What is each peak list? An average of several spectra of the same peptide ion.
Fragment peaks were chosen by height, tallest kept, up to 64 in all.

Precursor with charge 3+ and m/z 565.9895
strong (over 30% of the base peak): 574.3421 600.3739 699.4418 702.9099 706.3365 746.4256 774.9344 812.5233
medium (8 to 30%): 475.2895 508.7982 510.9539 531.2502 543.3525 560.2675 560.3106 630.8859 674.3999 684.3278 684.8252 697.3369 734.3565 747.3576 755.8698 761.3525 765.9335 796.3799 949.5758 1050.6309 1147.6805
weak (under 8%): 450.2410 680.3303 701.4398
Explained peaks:
774.9344,y16++
574.3421,y11++
699.4418,y7
746.4256,y15++
600.3739,y6
812.5233,y8
702.9099,y14++
1147.6805,y11
630.8859,y12++
765.9335,y16-H2O++
674.3999,y13++
475.2895,y9++
949.5758,y9
1050.6309,y10
560.3106,precursor-NH3+++
531.2502,b6-H2O
747.3576,b8
543.3525,y5
Best candidate: FGSGSIPTHLVGAALLR
Estimated confidence: 0.99
Formula: C77H126N22O21; Calculated monoisotopic mass: 1694.9468 Da; Order not fixed by the main ion series: A13-R17

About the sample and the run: Biological source: Zea mays. The technique used to fragment the peptides was CID.